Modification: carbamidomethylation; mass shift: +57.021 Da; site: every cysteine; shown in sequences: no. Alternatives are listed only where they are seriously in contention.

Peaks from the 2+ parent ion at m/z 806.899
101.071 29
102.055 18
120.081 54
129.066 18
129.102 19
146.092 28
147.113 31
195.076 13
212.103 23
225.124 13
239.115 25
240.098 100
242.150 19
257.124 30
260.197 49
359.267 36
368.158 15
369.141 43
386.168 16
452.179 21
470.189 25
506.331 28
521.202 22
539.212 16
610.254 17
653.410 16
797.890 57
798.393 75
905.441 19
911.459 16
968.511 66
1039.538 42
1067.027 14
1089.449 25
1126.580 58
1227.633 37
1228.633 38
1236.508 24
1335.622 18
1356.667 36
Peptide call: QQETSAGEEFFVLK
Confidence: 99%
Formula: C72H109N17O25 | Matched intensity: 81% | Taxon: Homo sapiens | Residues whose order the peaks leave open: G7-E9
Peaks accounted for:
240.098 → b2-NH3
798.393 → parent-NH3^2
968.511 → y8
1126.580 → y10
797.890 → parent-H2O^2
120.081 → imm F
260.197 → y2
369.141 → b3-NH3
1039.538 → y9
1228.633 → y11 13C
1227.633 → y11
359.267 → y3
1356.667 → y12
147.113 → y1
257.124 → b2
101.071 → a1
506.331 → y4
470.189 → b4-NH3
239.115 → b2-H2O
1089.449 → b10-H2O
1236.508 → b11-H2O
129.102 → y1-H2O
129.066 → internal-AG
102.055 → imm E
386.168 → b3
653.410 → y5
368.158 → b3-H2O

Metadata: Derived from Homo sapiens. Proteins were proteolysed with trypsin. Fragmentation = HCD.